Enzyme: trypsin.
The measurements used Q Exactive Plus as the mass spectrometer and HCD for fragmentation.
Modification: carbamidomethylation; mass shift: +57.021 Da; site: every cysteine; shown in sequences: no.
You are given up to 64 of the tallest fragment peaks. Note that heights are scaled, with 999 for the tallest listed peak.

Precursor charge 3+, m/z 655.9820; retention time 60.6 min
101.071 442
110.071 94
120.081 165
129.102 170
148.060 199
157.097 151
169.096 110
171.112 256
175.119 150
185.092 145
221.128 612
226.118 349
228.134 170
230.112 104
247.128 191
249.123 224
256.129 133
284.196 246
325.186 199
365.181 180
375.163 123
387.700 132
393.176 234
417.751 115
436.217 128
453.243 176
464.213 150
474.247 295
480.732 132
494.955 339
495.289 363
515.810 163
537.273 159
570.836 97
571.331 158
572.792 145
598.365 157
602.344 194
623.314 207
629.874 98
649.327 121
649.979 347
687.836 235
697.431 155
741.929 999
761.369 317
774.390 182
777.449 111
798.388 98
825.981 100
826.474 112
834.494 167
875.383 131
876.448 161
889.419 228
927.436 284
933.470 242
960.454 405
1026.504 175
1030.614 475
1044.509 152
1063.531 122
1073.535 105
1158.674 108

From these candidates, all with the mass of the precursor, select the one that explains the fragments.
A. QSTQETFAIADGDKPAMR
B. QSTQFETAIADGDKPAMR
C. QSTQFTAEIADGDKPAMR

B. Matching the b and y ions to the spectrum gives 12 for A, 14 for B and 12 for C.

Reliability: confident, 99%
Ions assigned: a1 (101.071); Imm-F (120.081); y1 (175.119); y7^2 (387.700); STQF internal (464.213); y4 (474.247); y9^2 (480.732); y10^2 (537.273); y11^2 (572.792); y5 (602.344); y12^2 (623.314); prec-H2O^3 (649.979); y13^2 (687.836); y14^2 (761.369); y7 (774.390); b8-H2O (875.383); y8 (889.419); y9 (960.454); y10 (1073.535)
Likely interfering peptide: EPSPAPQVQPVHVVQPVR, 3+, precursor 655.36. Ions: y5 (598.365); y6 (697.431); y7 (834.494); y9 (1030.614); y10 (1158.674)